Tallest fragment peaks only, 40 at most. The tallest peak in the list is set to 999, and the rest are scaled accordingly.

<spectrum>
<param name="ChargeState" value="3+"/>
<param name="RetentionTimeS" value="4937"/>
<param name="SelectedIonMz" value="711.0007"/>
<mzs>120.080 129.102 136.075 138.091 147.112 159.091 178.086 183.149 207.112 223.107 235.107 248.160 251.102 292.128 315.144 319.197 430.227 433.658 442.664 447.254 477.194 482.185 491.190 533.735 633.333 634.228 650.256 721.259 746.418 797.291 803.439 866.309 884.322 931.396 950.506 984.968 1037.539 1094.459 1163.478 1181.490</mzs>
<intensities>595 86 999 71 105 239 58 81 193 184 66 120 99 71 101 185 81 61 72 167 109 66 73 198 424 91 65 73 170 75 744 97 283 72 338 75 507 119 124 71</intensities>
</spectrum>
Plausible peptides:
#1 YSDFHM[Oxidation]SPLSFGLWQATK 99%
Modifications: oxidation on M6 | Calculated mass: 2129.9881 Da | Error: -3.7 ppm | Share of listed intensity explained: 89% | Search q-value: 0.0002 | Source protein: Uncharacterized protein (NVIE_005910, A0A060HGU1) | Location: 111-128 | Protein's organism: Nitrososphaera viennensis | Neutral mass: 2129.980 Da | Order not shown by the fragments: Y1-S2, D3-H5
Interpreted peaks: y1 +K at 147.112; y2 +T at 248.160; y3 +A at 319.197; y4 +Q at 447.254; y5 +W at 633.333; y6 +L at 746.418; y7 +G at 803.439; y8 +F at 950.506; y9 +S at 1037.539; b2 +YS at 251.102; b5 +DFH at 650.256; b6 +M[Oxidation] at 797.291; b7 +S at 884.322; b7++ at 442.664; b8++ +P at 491.190; b9 +L at 1094.459; b10 +S at 1181.490; y1-H2O at 129.102; y4-NH3 at 430.227; b7-H2O at 866.309; b7-H2O++ at 433.658; b8-H2O++ at 482.185; b10-H2O at 1163.478; a2 at 223.107; int(SF-CO) at 207.112; int(SF) at 235.107; int(SFG) at 292.128; int(WQ) at 315.144; F immonium at 120.080; Y immonium at 136.075; W immonium at 159.091

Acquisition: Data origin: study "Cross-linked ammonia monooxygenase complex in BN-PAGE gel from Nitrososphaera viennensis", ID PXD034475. Sample species: Nitrososphaera viennensis EN76. Sample details: strain: EN76; material: membrane protein complex (ammonia monooxygenase band); treatment: DSSO cross-linking; medium: freshwater medium with ammonium chloride and pyruvate, continuous culture; extract: DDM membrane extract, BN-PAGE band 7. For digestion, trypsin was used. Fragment spectra were generated by HCD and measured on Q Exactive HF.